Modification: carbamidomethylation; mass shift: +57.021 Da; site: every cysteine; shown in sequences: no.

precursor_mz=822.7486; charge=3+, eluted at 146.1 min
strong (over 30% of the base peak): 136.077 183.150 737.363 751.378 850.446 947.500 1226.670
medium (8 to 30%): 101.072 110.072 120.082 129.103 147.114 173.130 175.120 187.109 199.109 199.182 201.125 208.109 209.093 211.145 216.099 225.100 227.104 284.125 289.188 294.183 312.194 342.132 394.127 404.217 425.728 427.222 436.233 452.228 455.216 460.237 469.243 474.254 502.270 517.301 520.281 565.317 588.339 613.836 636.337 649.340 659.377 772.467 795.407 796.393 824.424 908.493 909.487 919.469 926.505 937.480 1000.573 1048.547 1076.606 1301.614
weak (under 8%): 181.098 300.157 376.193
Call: QPPITFELYDDVTPITAENFR, probability 90%
Elemental formula: C113H168N26O36; Theoretical neutral mass: 2465.2115 Da; Precursor mass error: +5.1 ppm; Explained intensity: 54%; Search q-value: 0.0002; Protein match: Peptidyl-prolyl cis-trans isomerase (CPR3, Q5ALM6); Residues: 40-60; Order not shown by the fragments: Q1-L8, Y9-V12, T16-E18, N19-F20
Peak assignments: 175.120 -> y1, 436.233 -> y3, 737.363 -> y6, 850.446 -> y7, 425.728 -> y7++, 947.500 -> y8, 474.254 -> y8++, 1048.547 -> y9, 926.505 -> b8, 208.109 -> b2-H2O, 209.093 -> b2-NH3, 520.281 -> b5-NH3, 795.407 -> b7-H2O, 796.393 -> b7-NH3, 908.493 -> b8-H2O, 1301.614 -> b11-H2O, 101.072 -> a1, 173.130 -> int VT-CO, 181.098 -> int TP-H2O, 183.150 -> int PI-CO, 199.109 -> int TP, 201.125 -> int VT, 211.145 -> int PI, 294.183 -> int PIT-H2O, 312.194 -> int PIT, 394.127 -> int YDD, 120.082 -> F immonium, 136.077 -> Y immonium
Likely interfering peptide: HSQVLADVSQATPEDIIAAIDAAK (3+, m/z 821.77): 147.114 -> y1, 225.100 -> b2, 289.188 -> y3, 404.217 -> y4, 452.228 -> b4, 517.301 -> y5, 565.317 -> b5, 588.339 -> y6, 659.377 -> y7, 751.378 -> b7, 772.467 -> y8, 937.480 -> b9, 1000.573 -> y10, 1226.670 -> y12

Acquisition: Species sampled: Candida albicans. Experimental condition: material: isolated mitochondria; extract: FASP trypsin digest. Proteolysis: trypsin. Fragmentation by HCD; spectra measured on LTQ Orbitrap Elite.